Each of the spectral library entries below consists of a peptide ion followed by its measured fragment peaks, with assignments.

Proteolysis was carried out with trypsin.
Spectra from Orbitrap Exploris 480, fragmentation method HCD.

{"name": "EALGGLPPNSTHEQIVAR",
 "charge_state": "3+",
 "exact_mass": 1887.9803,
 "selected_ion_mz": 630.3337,
 "mz": [129.102, 143.118, 155.082, 171.113, 173.092, 175.119, 183.076, 200.140, 201.087, 204.134, 228.134, 296.160, 313.223, 345.224, 353.181, 372.225, 382.210, 400.221, 410.203, 428.213, 450.236, 513.302, 577.798, 586.369, 617.815, 621.755, 626.325, 665.846, 666.344, 674.852, 715.409, 749.402, 788.417, 852.467, 862.482, 953.516, 1040.549, 1154.588, 1251.642, 1348.695],
 "intensity": [70, 25, 43, 25, 140, 61, 68, 23, 167, 25, 85, 36, 42, 22, 62, 52, 41, 21, 86, 26, 72, 33, 40, 36, 26, 45, 263, 45, 66, 999, 44, 45, 33, 60, 27, 33, 45, 46, 130, 43],
 "ann": ["", "internal-LG-CO", "", "internal-LG", "a2", "y1", "b2-H2O", "", "b2", "", "internal-LGG", "b3-H2O", "", "y3", "b4-H2O", "", "", "a5", "b5-H2O", "b5", "", "", "y10++", "y5", "y11-NH3++", "", "y11++", "y12-H2O++", "y12-NH3++", "y12++", "y6", "", "y15++", "y7", "", "y8", "y9", "y10", "y11", "y12"]}
P(correct): 0.99